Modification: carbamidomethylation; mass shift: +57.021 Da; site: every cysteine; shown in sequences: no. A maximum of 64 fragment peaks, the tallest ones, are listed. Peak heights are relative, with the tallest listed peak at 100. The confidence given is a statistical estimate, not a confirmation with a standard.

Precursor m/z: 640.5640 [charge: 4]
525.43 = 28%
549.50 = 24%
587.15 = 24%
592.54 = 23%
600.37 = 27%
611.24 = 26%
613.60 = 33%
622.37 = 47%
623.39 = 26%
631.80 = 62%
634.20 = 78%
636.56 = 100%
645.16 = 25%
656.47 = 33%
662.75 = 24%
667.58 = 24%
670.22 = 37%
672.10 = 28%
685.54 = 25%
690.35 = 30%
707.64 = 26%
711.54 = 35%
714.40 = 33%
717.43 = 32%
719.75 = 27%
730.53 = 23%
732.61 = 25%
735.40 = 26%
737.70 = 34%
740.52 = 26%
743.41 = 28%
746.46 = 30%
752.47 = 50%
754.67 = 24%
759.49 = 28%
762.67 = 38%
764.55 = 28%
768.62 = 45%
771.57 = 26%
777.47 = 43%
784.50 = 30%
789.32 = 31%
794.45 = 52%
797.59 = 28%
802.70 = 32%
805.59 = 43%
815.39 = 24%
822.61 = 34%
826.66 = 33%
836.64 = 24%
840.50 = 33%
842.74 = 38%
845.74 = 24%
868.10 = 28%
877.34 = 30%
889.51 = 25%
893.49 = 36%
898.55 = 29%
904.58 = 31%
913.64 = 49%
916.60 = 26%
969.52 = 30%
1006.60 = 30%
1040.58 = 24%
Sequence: QQYESVATKNLQEAEEWYKSK 99%
PTMs: none
Error: -0.8 ppm
Explained intensity: 15%
Backbone bonds with an ion: 9 of 20
Measured neutral mass: 2558.227 Da
Residues the ladder does not order: Q1-Y3, S5-V6, A7-L11, Q12-E13, Y18-K21
Annotated peaks:
  525.43 y4
  549.50 b4
  631.80 b11++
  711.54 y5
  714.40 y18+++
  735.40 b6
  840.50 y6
  889.51 b8-H2O
  969.52 y7
  1040.58 y8

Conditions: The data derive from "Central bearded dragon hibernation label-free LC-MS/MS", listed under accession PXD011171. The analysed material came from Pogona vitticeps. The digesting enzyme was trypsin. Data acquired on Orbitrap Fusion Lumos. Fragment masses are of low resolution, good to about 0.5 m/z.